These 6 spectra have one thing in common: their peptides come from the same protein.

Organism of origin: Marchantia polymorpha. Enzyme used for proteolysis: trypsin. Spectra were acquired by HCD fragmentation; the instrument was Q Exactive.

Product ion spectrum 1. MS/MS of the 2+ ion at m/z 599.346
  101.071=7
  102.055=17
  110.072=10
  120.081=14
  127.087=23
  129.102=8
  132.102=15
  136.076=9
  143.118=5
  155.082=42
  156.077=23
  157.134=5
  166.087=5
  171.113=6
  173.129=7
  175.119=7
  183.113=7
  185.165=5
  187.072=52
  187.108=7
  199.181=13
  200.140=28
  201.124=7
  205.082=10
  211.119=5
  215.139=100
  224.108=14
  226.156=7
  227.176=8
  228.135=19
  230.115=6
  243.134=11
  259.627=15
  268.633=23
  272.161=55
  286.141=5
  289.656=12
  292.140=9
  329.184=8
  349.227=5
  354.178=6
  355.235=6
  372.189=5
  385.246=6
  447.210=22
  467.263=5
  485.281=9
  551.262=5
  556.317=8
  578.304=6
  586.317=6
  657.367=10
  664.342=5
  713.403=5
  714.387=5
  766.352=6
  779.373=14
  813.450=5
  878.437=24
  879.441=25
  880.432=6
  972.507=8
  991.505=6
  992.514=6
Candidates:
1) NIGSITQVIGPV - 99%
Fragment matches:
- 101.071: immonium Q
- 200.140: a2
- 215.139: y2
- 228.135: b2
- 272.161: y3
- 329.184: internal TQV
- 354.178: b4-H2O
- 372.189: b4
- 385.246: y4
- 467.263: b5-H2O
- 586.317: b6
- 714.387: b7
- 813.450: b8

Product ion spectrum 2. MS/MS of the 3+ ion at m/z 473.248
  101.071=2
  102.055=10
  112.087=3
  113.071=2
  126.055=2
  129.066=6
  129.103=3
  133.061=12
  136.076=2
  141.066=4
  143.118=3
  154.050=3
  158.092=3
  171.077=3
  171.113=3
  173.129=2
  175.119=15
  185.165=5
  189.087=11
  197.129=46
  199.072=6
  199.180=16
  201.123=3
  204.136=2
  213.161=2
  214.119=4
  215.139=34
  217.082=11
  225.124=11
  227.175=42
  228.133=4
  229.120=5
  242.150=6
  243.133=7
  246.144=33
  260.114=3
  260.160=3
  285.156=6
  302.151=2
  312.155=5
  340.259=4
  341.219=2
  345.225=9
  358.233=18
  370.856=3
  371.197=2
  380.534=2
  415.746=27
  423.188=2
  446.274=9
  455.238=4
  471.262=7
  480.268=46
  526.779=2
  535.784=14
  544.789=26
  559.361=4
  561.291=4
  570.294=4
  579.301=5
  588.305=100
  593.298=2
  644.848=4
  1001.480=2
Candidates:
1) ELSEEDRLTVAR - 99%
Fragment matches:
- 102.055: a1
- 112.087: immonium R-NH3
- 143.118: internal VA-CO
- 158.092: y1-NH3
- 171.113: internal VA
- 173.129: internal LS-CO
- 175.119: y1
- 189.087: internal SE-CO
- 199.072: internal SE-H2O
- 201.123: internal LS
- 215.139: a2
- 217.082: internal SE
- 225.124: b2-H2O
- 243.133: b2
- 312.155: b3-H2O
- 345.225: y3
- 358.233: y6++
- 415.746: y7++
- 446.274: y4
- 471.262: y8-H2O++
- 480.268: y8++
- 535.784: y9-H2O++
- 544.789: y9++
- 559.361: y5
- 579.301: y10-H2O++
- 588.305: y10++
- 644.848: y11++

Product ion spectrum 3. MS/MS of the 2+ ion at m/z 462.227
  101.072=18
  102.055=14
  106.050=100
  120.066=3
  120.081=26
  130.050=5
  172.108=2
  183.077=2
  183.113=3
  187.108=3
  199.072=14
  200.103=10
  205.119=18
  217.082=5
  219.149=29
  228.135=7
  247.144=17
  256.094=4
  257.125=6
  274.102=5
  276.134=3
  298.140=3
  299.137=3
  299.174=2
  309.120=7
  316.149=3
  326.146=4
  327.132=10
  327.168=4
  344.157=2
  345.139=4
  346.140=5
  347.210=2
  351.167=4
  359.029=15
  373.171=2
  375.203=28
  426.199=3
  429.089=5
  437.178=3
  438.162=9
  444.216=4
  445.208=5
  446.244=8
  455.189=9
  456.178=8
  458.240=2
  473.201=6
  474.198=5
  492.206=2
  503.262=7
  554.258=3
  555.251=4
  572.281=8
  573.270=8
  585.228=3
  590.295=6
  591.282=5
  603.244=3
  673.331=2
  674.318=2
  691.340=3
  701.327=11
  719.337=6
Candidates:
1) FVQAGSEVS - 99%
Fragment matches:
- 101.072: immonium Q
- 102.055: immonium E
- 106.050: y1
- 120.081: immonium F
- 172.108: internal QA-CO
- 187.108: y2-H2O
- 199.072: internal SE-H2O
- 200.103: internal QA
- 205.119: y2
- 217.082: internal SE
- 219.149: a2
- 228.135: internal VQ
- 247.144: b2
- 256.094: internal GSE-H2O
- 257.125: internal QAG
- 274.102: internal GSE
- 299.174: internal VQA
- 316.149: y3-H2O
- 344.157: internal QAGS
- 345.139: internal AGSE
- 347.210: a3
- 373.171: internal GSEV
- 375.203: b3
- 446.244: b4
- 503.262: b5
- 572.281: b6-H2O
- 573.270: b6-NH3
- 590.295: b6
- 691.340: a7
- 701.327: b7-H2O
- 719.337: b7

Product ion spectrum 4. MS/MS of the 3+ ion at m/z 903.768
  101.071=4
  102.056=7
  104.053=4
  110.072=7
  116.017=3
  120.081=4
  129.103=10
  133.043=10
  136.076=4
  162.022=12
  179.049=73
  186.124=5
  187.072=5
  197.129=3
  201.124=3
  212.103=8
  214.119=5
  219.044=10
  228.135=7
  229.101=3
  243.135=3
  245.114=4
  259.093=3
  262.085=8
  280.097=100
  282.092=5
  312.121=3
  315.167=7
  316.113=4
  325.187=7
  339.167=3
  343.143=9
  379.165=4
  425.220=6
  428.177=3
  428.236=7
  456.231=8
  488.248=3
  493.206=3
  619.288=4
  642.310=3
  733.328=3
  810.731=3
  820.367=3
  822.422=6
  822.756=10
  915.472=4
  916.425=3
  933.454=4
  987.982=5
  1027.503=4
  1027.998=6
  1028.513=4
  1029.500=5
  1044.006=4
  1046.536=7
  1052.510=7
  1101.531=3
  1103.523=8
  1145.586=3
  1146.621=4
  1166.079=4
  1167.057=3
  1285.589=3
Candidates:
1) MPNIYNSLIVKDQNSAGEEINVTC[Carbamidomethyl] - 99%
Fragment matches:
- 101.071: immonium Q
- 102.056: immonium E
- 104.053: immonium M
- 133.043: immonium C(cam)
- 136.076: immonium Y
- 179.049: y1
- 186.124: internal NV-CO
- 187.072: internal GE
- 201.124: internal SL
- 212.103: internal PN
- 214.119: internal NV
- 228.135: internal NI
- 229.101: b2
- 243.135: internal EI
- 259.093: internal EE
- 262.085: y2-H2O
- 280.097: y2
- 315.167: internal NSL
- 316.113: internal GEE
- 325.187: internal PNI
- 343.143: b3
- 379.165: y3
- 428.236: a4
- 456.231: b4
- 488.248: internal PNIY
- 493.206: y4
- 619.288: b5
- 733.328: b6
- 820.367: b7
- 916.425: b8-NH3
- 933.454: b8
- 987.982: b18++
- 1028.513: b9-H2O
- 1029.500: b9-NH3
- 1044.006: b19-NH3++
- 1046.536: b9
- 1052.510: b19++
- 1145.586: b10
- 1166.079: b21++

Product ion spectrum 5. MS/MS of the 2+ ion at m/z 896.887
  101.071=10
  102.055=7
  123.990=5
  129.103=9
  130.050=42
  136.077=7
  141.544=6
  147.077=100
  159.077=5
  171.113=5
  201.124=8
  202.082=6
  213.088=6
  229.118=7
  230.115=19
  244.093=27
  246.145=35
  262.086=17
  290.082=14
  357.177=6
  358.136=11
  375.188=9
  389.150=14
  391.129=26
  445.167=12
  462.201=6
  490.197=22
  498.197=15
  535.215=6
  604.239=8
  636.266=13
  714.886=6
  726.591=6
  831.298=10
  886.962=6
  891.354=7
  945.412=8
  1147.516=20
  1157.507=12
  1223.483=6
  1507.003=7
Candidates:
1) DQNSAGEEINVTC[Carbamidomethyl]EVQ - 99%
Fragment matches:
- 101.071: immonium Q
- 102.055: immonium E
- 130.050: y1-NH3
- 147.077: y1
- 159.077: internal SA
- 201.124: internal VT
- 202.082: internal NS
- 229.118: y2-NH3
- 244.093: b2
- 246.145: y2
- 262.086: internal TC[Carbamidomethyl]
- 290.082: internal C[Carbamidomethyl]E
- 357.177: y3-H2O
- 358.136: b3
- 375.188: y3
- 389.150: internal C[Carbamidomethyl]EV
- 391.129: internal TC[Carbamidomethyl]E
- 445.167: b4
- 490.197: internal VTC[Carbamidomethyl]E
- 498.197: b5-H2O
- 535.215: y4
- 636.266: y5
- 1157.507: b11

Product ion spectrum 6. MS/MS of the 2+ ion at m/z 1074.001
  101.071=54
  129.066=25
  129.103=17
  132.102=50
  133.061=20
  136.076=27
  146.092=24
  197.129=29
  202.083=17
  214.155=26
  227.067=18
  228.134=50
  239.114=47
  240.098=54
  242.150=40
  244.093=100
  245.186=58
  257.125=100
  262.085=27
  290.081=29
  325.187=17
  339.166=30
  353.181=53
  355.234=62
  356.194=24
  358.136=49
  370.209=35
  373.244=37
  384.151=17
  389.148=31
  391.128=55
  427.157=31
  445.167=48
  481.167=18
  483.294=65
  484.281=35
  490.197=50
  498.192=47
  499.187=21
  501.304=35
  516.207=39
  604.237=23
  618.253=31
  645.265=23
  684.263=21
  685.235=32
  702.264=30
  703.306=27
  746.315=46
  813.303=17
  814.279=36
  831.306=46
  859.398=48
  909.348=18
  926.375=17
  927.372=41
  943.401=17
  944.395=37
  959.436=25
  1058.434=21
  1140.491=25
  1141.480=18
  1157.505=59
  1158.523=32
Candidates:
1) DQNSAGEEINVTC[Carbamidomethyl]EVQQLL - 99%
Fragment matches:
- 101.071: immonium Q
- 129.066: internal AG
- 132.102: y1
- 202.083: internal NS
- 214.155: internal QL-CO
- 227.067: b2-NH3
- 228.134: internal IN
- 242.150: internal QL
- 244.093: b2
- 245.186: y2
- 257.125: internal QQ
- 262.085: internal TC[Carbamidomethyl]
- 290.081: internal C[Carbamidomethyl]E
- 355.234: y3-H2O
- 356.194: internal VQQ
- 358.136: b3
- 370.209: internal QQL
- 373.244: y3
- 389.148: internal C[Carbamidomethyl]EV
- 391.128: internal TC[Carbamidomethyl]E
- 427.157: b4-H2O
- 445.167: b4
- 483.294: y4-H2O
- 484.281: y4-NH3
- 490.197: internal VTC[Carbamidomethyl]E
- 498.192: b5-H2O
- 501.304: y4
- 516.207: b5
- 684.263: b7-H2O
- 685.235: b7-NH3
- 702.264: b7
- 813.303: b8-H2O
- 814.279: b8-NH3
- 831.306: b8
- 926.375: b9-H2O
- 927.372: b9-NH3
- 944.395: b9
- 1058.434: b10
- 1140.491: b11-NH3
- 1157.505: b11

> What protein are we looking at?
ATP synthase subunit beta, chloroplastic (atpB, P06284).

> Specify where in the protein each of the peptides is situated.
NIGSITQVIGPV (17-28), MPNIYNSLIVKDQNSAGEEINVTC (38-61), DQNSAGEEINVTCEVQ (49-64), DQNSAGEEINVTCEVQQLL (49-67), FVQAGSEVS (276-284), ELSEEDRLTVAR (410-421).

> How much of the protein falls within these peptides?
63/492 residues (13%).